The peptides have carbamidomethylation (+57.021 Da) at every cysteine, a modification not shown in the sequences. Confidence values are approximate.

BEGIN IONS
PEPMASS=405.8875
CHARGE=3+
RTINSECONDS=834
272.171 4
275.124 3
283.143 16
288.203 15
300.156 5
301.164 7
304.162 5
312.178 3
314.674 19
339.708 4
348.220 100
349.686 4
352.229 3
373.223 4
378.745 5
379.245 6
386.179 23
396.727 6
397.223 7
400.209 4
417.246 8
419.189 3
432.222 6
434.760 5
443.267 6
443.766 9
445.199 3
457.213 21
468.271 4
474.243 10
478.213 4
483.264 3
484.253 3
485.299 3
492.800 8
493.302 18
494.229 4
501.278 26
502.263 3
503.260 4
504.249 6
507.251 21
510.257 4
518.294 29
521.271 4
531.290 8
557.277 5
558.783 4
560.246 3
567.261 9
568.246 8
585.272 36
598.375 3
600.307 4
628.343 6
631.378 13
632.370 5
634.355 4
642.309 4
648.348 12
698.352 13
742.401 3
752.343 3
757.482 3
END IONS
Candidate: RNDAQITELR 0.99
Mods: none
Chemical formula: C49H86N18O18
Calculated mass: 1214.6367 Da
Protein: Carboxylate--amine ligase (MXAN_2939, Q1D874)
Measured neutral mass: 1214.641 Da
Peak annotations: 585.272 b5, 518.294 y4, 386.179 b3, 457.213 b4, 288.203 y2, 698.352 b6, 631.378 y5, 567.261 b5-H2O, 417.246 y3, 568.246 b5-NH3, 557.277 a5, 349.686 b6 2+, 400.209 b7 2+, 521.271 b9 2+

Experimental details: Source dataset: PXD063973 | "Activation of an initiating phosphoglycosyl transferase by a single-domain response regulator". The sample was obtained from Myxococcus xanthus DK 1622. Digestion was done with trypsin. Data were collected with HCD fragmentation on Orbitrap Exploris 480.